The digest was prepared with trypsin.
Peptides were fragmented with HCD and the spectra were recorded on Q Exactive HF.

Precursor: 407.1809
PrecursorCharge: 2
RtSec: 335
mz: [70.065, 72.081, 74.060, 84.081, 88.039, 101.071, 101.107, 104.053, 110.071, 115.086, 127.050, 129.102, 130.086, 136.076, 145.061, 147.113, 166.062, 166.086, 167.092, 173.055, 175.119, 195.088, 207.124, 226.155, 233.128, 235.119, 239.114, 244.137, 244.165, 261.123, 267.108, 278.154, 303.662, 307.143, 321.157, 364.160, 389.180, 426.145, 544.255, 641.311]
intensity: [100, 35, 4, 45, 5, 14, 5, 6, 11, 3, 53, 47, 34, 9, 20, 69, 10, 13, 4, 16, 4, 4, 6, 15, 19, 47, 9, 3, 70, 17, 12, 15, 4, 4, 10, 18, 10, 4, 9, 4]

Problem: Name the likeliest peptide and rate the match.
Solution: GDPHEMK
Probability: 95%
Could also be: none close

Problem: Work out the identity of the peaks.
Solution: 70.07 Imm-P, 147.11 y1, 235.12 internal PH, 129.10 y1-H2O, 84.08 Imm-K-NH3, 130.09 y1-NH3, 145.06 a2, 364.16 internal PHE, 261.12 y2-NH3, 173.06 b2, 278.15 y2, 267.11 internal HE, 110.07 Imm-H, 321.16 y5^2, 239.11 internal HE-CO, 544.26 y4, 207.12 internal PH-CO, 104.05 Imm-M, 101.11 Imm-K, 88.04 Imm-D, 641.31 y5

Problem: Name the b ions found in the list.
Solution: b2.

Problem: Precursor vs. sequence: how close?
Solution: With a calculated m/z of 407.1816, the error comes to -1.8 ppm.

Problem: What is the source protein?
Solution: NADH dehydrogenase [ubiquinone] 1 alpha subcomplex subunit 10, mitochondrial (NDUFA10, O95299, Homo sapiens), residues 222 to 228.